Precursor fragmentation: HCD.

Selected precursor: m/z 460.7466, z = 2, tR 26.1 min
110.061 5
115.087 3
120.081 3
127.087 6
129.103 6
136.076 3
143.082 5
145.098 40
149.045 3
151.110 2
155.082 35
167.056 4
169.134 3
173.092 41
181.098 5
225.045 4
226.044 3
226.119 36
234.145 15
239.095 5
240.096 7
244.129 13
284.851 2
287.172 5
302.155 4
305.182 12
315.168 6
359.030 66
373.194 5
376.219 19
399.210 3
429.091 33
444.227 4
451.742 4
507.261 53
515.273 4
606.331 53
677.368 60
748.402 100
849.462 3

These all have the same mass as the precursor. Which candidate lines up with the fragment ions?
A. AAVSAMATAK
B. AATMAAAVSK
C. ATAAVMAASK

C
Matched fragment ions of the b and y series: 2 for A, 5 for B and 11 for C.

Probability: 0.99
Annotated peaks:
y2+	234.145
y3+	305.182
y4+	376.219
y5+	507.261
y6+	606.331
y7+	677.368
y8+	748.402
y9+	849.462
b2+	173.092
b3+	244.129
b4+	315.168
y1-H2O+	129.103
y3-H2O+	287.172
b2-H2O+	155.082
b3-H2O+	226.119
a2+	145.098
precursor-H2O++	451.742
internal AA-CO	115.087
internal AA	143.082
internal AVM	302.155
internal AAVM	373.194